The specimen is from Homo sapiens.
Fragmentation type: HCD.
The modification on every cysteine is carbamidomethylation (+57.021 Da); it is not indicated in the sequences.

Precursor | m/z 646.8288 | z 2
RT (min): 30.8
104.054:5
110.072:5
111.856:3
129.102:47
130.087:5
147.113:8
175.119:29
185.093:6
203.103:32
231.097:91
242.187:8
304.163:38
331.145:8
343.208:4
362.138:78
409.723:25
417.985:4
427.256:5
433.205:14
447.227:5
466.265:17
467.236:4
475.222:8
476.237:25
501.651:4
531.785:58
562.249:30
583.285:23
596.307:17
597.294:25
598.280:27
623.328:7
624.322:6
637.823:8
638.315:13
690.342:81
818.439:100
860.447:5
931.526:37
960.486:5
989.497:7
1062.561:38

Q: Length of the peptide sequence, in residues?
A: Number of residues: 10.

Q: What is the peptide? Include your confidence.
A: TEMIKKEEER (confidence 0.99)

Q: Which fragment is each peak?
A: immonium M = 104.054, y1 = 175.119, a2 = 203.103, b2 = 231.097, int(IK) = 242.187, y2 = 304.163, b3 = 362.138, y6(2+) = 409.723, y3 = 433.205, a4 = 447.227, y7(2+) = 466.265, b4 = 475.222, y8(2+) = 531.785, y4 = 562.249, y9(2+) = 596.307, prec-H2O(2+) = 637.823, prec-NH3(2+) = 638.315, y5 = 690.342, y6 = 818.439, b7 = 860.447, y7 = 931.526, b8 = 989.497, y8 = 1062.561

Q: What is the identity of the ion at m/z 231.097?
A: mz=231.097; ion=b2; description=the first 2 residues (TE), charge 1+